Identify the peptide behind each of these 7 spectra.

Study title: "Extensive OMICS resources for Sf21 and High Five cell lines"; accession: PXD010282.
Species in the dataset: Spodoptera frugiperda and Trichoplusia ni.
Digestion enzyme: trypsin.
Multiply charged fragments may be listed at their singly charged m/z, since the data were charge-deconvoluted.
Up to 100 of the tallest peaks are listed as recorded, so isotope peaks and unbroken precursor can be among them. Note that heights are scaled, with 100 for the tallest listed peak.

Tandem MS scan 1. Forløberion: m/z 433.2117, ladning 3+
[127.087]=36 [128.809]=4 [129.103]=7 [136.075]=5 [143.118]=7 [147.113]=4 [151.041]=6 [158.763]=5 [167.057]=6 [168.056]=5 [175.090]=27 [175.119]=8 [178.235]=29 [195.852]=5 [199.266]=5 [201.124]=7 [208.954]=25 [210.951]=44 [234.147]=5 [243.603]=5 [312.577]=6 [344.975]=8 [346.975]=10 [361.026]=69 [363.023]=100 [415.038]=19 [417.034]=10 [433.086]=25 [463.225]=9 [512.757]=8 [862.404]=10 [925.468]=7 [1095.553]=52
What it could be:
  AMAVYRDEQSK - confident
Modified residues: none | Protein match: separase (LOC113502987, A0A7E5WIP6) | Residues: 72-82 | Neutral mass: 1296.613 Da
Interpreted peaks:
129.103	y1-18
136.075	Imm-Y
147.113	y1
175.090	a2
234.147	y2
463.225	y7(2+)
512.757	y8(2+)
1095.553	y9

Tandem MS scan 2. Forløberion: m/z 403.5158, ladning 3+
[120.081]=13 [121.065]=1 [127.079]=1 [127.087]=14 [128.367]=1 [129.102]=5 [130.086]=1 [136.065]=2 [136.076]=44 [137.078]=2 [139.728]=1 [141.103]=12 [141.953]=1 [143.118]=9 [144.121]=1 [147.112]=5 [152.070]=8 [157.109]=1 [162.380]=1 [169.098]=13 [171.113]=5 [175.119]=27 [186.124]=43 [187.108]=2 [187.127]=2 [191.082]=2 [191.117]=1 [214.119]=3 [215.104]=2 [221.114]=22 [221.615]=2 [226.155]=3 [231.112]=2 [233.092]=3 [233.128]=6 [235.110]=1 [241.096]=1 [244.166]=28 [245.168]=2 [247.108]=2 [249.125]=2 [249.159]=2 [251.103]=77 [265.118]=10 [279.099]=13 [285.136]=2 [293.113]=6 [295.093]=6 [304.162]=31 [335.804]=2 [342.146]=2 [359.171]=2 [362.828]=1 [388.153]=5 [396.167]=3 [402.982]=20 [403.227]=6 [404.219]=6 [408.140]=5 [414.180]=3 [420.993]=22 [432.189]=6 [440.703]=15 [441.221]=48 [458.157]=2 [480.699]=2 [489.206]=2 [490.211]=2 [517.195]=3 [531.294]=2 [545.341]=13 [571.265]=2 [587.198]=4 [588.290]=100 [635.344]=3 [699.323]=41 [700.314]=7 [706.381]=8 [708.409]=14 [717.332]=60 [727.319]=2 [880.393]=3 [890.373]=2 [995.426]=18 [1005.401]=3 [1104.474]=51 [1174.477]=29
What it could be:
  NVDYEFHER - confident
Modified residues: none | Neutral mass: 1207.526 Da
Interpreted peaks:
120.081	Imm-F
136.076	Imm-Y
137.078	Imm-Y iso1
157.109	y1-18
175.119	y1
186.124	a2
187.108	internal-VD-28
187.127	a2 iso1
214.119	b2
215.104	internal-VD
221.114	y3(2+)
221.615	y3(2+) iso1
251.103	internal-DY-28
265.118	internal-YE-28
279.099	internal-DY
285.136	internal-FH
293.113	internal-YE
304.162	y2
359.171	y5(2+)
396.167	internal-EFH-18
408.140	internal-DYE
414.180	internal-EFH
432.189	y6-17(2+)
440.703	y6(2+)
441.221	y3
489.206	y7-18(2+)
571.265	y4-17
588.290	y4
699.323	y5-18
717.332	y5
880.393	y6
995.426	y7

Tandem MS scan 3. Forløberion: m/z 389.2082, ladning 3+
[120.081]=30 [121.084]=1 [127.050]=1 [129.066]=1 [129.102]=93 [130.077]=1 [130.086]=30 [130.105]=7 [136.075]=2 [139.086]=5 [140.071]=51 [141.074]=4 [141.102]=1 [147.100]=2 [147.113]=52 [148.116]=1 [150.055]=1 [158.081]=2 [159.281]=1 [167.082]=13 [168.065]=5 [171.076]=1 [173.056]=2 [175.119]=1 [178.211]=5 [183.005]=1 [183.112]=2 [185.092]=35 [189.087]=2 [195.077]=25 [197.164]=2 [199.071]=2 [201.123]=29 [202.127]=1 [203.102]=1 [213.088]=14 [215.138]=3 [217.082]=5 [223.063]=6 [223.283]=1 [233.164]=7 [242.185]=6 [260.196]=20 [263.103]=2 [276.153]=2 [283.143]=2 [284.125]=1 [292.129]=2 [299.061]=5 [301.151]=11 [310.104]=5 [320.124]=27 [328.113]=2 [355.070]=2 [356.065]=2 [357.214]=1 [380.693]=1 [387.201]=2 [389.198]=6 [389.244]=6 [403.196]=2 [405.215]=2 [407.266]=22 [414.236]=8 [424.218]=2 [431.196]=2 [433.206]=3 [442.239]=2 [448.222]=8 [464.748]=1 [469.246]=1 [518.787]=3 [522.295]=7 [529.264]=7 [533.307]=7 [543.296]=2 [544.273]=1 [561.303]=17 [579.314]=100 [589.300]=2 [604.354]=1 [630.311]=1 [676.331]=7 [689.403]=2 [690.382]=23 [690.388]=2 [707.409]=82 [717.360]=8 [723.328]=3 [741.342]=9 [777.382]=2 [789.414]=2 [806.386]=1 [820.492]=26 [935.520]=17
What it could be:
  ETDLKGDFLK - confident
Modified residues: none | Protein match: Protein disulfide-isomerase (LOC113501793, A0A7E5WEJ6) | Residues: 161-170 | Neutral mass: 1164.603 Da
Interpreted peaks:
120.081	Imm-F
121.084	Imm-F iso1
129.102	y1-18
130.086	y1-17
130.105	y1-18 iso1
147.113	y1
148.116	y1 iso1
173.056	internal-GD
189.087	internal-TD-28
199.071	internal-TD-18
203.102	a2
213.088	b2-18
217.082	internal-TD
242.185	y2-18
260.196	y2
263.103	internal-DF
301.151	internal-KGD
320.124	internal-GDF
328.113	b3-18
357.214	internal-DLK
407.266	y3
414.236	internal-DLKG
433.206	internal-GDFL
448.222	internal-KGDF
518.787	y9(2+)
522.295	y4
561.303	y5-18
579.314	y5
689.403	y6-18
690.382	y6-17
707.409	y6
741.342	b7-18
820.492	y7
935.520	y8

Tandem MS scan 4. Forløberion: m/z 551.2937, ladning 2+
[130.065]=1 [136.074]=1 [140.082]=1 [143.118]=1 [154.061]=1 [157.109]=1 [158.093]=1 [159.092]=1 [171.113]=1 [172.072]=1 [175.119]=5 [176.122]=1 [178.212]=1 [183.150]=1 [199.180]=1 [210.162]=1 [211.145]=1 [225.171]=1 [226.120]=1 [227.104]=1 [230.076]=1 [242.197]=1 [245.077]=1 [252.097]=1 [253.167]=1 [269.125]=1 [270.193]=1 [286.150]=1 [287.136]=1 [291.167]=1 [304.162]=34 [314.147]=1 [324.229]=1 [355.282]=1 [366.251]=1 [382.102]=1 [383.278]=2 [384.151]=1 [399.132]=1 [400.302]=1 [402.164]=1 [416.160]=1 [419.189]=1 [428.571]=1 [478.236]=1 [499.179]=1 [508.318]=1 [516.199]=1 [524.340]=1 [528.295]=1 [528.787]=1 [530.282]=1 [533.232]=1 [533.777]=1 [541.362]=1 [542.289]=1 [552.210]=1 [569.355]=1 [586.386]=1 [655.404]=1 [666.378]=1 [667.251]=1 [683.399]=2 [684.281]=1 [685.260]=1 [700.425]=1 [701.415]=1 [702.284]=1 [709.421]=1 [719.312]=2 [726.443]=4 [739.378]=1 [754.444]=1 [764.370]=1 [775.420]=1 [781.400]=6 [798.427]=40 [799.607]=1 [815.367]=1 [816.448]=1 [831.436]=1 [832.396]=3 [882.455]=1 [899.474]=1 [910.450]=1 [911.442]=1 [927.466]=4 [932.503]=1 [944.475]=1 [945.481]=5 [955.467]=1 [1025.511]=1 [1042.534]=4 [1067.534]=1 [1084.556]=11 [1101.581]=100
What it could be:
  RILWNDER - confident
Modified residues: none | Protein match: Sortilin-related receptor (LOC113495973, A0A7E5VR08) | Residues: 1138-1145 | Neutral mass: 1100.573 Da
Interpreted peaks:
157.109	y1-18
158.093	y1-17
159.092	Imm-W
175.119	y1
176.122	y1 iso1
230.076	internal-ND
242.197	a2
245.077	internal-DE
253.167	b2-17
270.193	b2
286.150	y2-18
287.136	y2-17
304.162	y2
355.282	a3
366.251	b3-17
383.278	b3
402.164	y3-17
416.160	internal-WND
419.189	y3
533.232	y4
541.362	a4
542.289	precursor-18(2+)
569.355	b4
655.404	a5
666.378	b5-17
683.399	b5
702.284	y5-17
719.312	y5
781.400	b6-17
798.427	b6
815.367	y6-17
832.396	y6
899.474	a7
910.450	b7-17
927.466	b7
945.481	y7
1101.581	precursor

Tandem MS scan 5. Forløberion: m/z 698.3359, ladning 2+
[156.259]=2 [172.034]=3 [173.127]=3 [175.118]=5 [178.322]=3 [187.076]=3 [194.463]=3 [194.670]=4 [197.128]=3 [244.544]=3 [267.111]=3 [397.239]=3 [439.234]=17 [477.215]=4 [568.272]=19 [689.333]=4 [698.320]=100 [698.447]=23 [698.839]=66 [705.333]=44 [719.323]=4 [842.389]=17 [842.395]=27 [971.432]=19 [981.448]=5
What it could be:
  [-17.0265]-QISLEHHEYTR - confident
Modified residues: cyclisation to pyroglutamate on the N-terminus | Neutral mass: 1394.657 Da
Interpreted peaks:
175.118	y1
197.128	a2
267.111	internal-EH
439.234	y3
477.215	y7-18(2+)
568.272	y4
689.333	precursor-18(2+)
705.333	y5
842.389	y6
971.432	y7

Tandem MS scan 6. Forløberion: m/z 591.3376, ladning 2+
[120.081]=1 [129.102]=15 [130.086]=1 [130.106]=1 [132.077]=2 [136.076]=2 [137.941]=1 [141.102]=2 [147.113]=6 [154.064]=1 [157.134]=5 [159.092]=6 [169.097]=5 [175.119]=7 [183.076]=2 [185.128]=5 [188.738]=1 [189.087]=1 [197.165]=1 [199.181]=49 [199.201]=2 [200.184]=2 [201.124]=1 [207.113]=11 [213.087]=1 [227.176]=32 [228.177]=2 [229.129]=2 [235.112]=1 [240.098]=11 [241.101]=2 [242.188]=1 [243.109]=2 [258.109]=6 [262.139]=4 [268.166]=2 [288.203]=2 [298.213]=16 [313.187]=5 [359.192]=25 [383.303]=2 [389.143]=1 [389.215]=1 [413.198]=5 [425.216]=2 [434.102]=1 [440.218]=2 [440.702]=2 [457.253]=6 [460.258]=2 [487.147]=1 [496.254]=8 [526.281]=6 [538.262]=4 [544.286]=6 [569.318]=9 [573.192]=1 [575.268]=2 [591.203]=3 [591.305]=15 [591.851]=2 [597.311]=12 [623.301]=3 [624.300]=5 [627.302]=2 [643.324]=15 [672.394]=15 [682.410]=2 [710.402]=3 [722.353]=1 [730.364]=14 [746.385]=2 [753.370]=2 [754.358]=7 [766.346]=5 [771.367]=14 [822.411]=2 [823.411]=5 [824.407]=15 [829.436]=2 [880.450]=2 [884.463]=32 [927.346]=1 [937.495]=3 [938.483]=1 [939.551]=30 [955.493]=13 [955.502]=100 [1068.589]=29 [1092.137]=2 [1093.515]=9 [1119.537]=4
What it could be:
  ILALQFHPDK - confident
Modified residues: none | Protein match: J domain-containing protein (LOC113497583, A0A7E5VXB8) | Residues: 39-48 | Neutral mass: 1180.661 Da
Interpreted peaks:
120.081	Imm-F
129.102	y1-18
130.086	y1-17
130.106	y1-18 iso1
147.113	y1
157.134	internal-LA-28
185.128	internal-LA
199.181	a2
200.184	a2 iso1
213.087	internal-PD
227.176	b2
228.177	b2 iso1
262.139	y2
298.213	b3
313.187	internal-ALQ
359.192	y3
460.258	internal-ALQF
496.254	y4
526.281	y9-17(2+)
643.324	y5
753.370	y6-18
754.358	y6-17
884.463	y7
937.495	y8-18
938.483	y8-17
955.502	y8
1068.589	y9

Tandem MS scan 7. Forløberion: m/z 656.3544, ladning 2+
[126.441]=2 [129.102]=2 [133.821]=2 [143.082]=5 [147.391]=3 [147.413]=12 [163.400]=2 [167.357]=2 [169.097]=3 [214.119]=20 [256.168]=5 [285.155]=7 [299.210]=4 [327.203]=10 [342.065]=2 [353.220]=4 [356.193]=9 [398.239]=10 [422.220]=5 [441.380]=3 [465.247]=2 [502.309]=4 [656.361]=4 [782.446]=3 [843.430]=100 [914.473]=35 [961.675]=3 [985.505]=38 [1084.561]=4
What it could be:
  AAALAAPEDAGARK - probable
Modified residues: none | Protein match: peptidylprolyl isomerase (LOC113494717, A0A7E5VKY5) | Residues: 322-335 | Neutral mass: 1310.694 Da
Interpreted peaks:
129.102	y1-18
143.082	b2
169.097	internal-AP
214.119	b3
256.168	internal-AAL
299.210	a4
327.203	b4
353.220	internal-LAAP
398.239	b5
422.220	y8(2+)
502.309	y5
843.430	y8
914.473	y9
985.505	y10